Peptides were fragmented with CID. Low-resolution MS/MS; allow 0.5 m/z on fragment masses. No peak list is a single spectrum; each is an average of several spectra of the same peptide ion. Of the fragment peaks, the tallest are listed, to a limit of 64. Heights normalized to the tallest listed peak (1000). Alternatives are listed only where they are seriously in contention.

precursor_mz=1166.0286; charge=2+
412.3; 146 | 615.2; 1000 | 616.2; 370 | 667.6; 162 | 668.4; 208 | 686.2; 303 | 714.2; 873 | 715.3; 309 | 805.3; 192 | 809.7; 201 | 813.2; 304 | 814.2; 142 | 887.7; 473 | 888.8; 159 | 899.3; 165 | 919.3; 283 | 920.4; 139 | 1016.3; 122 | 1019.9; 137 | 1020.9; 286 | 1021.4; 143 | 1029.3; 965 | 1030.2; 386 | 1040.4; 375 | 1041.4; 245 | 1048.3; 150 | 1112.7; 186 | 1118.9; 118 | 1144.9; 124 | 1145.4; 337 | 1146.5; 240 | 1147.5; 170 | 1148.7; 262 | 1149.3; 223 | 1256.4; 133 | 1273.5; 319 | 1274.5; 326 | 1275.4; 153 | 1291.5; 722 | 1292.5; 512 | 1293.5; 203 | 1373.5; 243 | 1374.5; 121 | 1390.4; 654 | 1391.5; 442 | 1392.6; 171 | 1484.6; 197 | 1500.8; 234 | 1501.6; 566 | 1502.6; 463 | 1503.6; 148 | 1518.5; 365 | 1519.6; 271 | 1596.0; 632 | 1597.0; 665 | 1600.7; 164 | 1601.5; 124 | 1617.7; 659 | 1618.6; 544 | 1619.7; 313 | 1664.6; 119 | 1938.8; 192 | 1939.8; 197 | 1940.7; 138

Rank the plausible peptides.
Q(pyro)YPWGVVQVENENHC(cam)DFVK
Est. probability: 0.99

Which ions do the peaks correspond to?
b5 at 615.2 | y17++ at 1029.3 | b6 at 714.2 | y10 at 1291.5 | y13 at 1617.7 | y11 at 1390.4 | y13 13C at 1618.6 | y10 13C at 1292.5 | y15++ at 887.7 | y11 13C at 1391.5 | b9 at 1040.4 | b5 13C at 616.2 | y12 at 1518.5 | b6 13C at 715.3 | b7 at 813.2 | a6 at 686.2 | y7 at 919.3 | y12 13C at 1519.6 | b9 13C at 1041.4 | y11-NH3 at 1373.5 | y5 at 668.4 | y13++ at 809.7 | b16 13C at 1939.8 | b16 at 1938.8 | y6 at 805.3 | y13-NH3 at 1600.7 | y8 at 1048.3 | b7 13C at 814.2 | y7 13C at 920.4 | y17-H2O++ at 1019.9 | y13-NH3 13C at 1601.5 | y11-NH3 13C at 1374.5